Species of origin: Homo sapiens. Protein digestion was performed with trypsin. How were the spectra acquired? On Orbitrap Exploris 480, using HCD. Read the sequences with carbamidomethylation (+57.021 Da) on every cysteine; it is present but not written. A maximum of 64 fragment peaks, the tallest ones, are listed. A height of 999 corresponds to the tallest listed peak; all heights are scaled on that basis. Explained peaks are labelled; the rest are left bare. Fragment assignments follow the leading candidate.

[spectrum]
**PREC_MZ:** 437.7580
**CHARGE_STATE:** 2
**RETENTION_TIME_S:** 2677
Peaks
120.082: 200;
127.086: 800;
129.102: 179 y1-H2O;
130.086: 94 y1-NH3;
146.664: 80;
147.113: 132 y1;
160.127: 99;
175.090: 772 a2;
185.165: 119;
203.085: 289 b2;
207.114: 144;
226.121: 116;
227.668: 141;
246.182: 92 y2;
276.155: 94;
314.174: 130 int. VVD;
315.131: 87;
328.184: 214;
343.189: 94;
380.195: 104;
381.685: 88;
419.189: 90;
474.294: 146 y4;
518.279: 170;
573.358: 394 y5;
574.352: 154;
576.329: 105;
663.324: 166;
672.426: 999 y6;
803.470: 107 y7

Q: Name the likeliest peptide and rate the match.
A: AMVVDLVK [almost certain, 99%]

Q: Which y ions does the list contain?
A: y1, y2, y4, y5, y6 and y7.

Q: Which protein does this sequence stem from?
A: Phospholipid-transporting ATPase IC (ATP8B1, O43520), residues 874 to 881.

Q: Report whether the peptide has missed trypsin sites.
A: None present.

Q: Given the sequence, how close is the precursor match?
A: Against the calculated m/z of 437.7570, the error is +2.4 ppm.